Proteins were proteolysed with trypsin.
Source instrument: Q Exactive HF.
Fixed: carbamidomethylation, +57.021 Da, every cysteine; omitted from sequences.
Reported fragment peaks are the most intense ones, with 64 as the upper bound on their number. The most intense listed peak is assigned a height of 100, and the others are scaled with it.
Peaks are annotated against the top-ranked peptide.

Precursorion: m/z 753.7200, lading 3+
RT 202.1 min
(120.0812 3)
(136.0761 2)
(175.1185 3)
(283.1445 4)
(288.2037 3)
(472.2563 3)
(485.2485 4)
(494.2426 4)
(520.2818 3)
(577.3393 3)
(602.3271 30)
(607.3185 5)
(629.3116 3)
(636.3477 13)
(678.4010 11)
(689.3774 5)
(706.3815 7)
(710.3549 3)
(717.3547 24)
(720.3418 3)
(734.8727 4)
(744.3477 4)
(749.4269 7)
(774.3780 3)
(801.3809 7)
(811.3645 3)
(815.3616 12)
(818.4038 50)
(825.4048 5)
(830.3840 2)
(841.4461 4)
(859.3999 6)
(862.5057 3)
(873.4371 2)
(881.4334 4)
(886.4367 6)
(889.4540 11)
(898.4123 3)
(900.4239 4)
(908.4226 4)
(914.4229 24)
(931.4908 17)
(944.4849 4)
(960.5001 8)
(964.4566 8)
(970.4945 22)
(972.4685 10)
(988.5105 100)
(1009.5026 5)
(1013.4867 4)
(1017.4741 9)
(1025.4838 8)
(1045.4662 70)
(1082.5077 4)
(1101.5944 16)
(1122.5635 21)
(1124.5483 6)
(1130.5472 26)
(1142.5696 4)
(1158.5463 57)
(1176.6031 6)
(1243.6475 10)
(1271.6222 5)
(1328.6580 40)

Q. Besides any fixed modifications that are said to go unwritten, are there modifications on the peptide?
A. No, none.

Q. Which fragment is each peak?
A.
  175.1185 y1
  288.2037 y2
  602.3271 y5
  717.3547 y6
  801.3809 y7-NH3
  815.3616 b7
  818.4038 y7
  914.4229 b8
  931.4908 y8
  970.4945 y9-H2O
  988.5105 y9
  1017.4741 a9
  1045.4662 b9
  1101.5944 y10
  1130.5472 a10
  1158.5463 b10
  1328.6580 b12

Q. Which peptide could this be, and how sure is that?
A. ADLDERDVMLLGLTDGQEIR
Posterior probability: 99%
Not ruled out: none close

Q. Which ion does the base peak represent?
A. Peak m/z 988.5105 -> y9: the last 9 residues (GLTDGQEIR), charge 1+.

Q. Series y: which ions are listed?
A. y1, y2, y5, y6, y7, y8, y9 and y10.

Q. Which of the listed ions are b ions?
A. b7, b8, b9, b10 and b12.